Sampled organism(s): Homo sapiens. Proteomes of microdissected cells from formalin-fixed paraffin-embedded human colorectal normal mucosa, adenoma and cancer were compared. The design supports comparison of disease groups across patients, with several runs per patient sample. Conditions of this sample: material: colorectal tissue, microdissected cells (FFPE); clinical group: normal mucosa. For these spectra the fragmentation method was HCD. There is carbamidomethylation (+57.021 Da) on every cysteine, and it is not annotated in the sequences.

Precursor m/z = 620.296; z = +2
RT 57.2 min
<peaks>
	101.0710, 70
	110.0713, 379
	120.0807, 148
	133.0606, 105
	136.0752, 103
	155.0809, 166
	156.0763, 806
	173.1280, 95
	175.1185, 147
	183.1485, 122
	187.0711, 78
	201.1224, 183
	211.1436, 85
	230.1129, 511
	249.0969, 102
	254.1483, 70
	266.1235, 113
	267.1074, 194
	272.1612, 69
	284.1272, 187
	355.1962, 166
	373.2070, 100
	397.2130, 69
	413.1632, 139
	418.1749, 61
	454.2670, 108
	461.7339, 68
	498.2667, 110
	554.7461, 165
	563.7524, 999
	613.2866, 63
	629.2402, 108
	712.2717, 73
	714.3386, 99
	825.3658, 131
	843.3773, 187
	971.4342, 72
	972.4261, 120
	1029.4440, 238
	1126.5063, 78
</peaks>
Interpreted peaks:
imm Q 101.0710
imm H 110.0713
int. PG 155.0809
y1 156.0763
a2 183.1485
int. GE 187.0711
b2 211.1436
y2-H2O 266.1235
y2-NH3 267.1074
b4 397.2130
int. PGEE 413.1632
y4 498.2667
y10-H2O^2 554.7461
y10^2 563.7524
y5 613.2866
int. PGEETD 629.2402
y6 714.3386
b8-H2O 825.3658
b8 843.3773
y8 972.4261
y9 1029.4440
y10 1126.5063
Possible peptides: {"IPGEETDTIQH": "99%"}
PTMs: none; Chemical formula: C52H82N14O21; Calculated monoisotopic mass: 1238.5779 Da; Matched intensity: 66%; Protein's organism: Homo sapiens; Measured neutral mass: 1238.577 Da; Stretches of unproven order: I9-Q10